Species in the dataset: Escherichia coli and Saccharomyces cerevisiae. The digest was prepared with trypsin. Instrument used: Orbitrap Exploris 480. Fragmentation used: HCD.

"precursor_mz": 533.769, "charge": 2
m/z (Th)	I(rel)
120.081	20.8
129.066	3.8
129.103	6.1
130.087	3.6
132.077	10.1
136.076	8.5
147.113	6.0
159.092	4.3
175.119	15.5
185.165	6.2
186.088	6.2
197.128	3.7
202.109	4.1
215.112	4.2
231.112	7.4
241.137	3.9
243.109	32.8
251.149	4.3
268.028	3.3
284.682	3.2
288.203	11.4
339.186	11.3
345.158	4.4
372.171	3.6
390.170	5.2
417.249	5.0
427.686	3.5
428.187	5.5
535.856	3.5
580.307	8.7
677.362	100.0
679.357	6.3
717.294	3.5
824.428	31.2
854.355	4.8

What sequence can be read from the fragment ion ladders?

The precursor ion at m/z 533.769 carries charge 2+, so its neutral mass is 1065.523 Da.

Reading the y ions from the C-terminus, with water plus a proton (19.018) as the start:
y1 175.119: +156.101 = R
y2 288.203: +113.084 = L/I
y3 417.249: +129.046 = E
y4 580.307: +163.058 = Y
y5 677.362: +97.055 = P
y6 824.428: +147.066 = F
MH+ - last y ion: 242.10 = a gap (could be N + Q, in either order)

For the b series, read from the N-terminus and start from a proton (1.007):
b ion 243.109: +242.102 = a gap (could be N + Q, in either order)
b ion 390.170: +147.061 = F

Combined: (242.102 Da)FPYELR. These steps give only the mass of each gap. Mass does not tell L from I, so L stands for either.

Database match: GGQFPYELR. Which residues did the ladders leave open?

- GGQ: calculated 242.102, observed 242.102
Its calculated mass is 1065.524 Da, and the precursor gives 1065.523.

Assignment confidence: 0.99
Fragment matches:
* 120.081 = imm. F
* 136.076 = imm. Y
* 175.119 = y1
* 186.088 = internal-GQ
* 215.112 = a3
* 243.109 = b3
* 288.203 = y2
* 339.186 = y5^2
* 372.171 = b4-H2O
* 390.170 = b4
* 417.249 = y3
* 580.307 = y4
* 677.362 = y5
* 824.428 = y6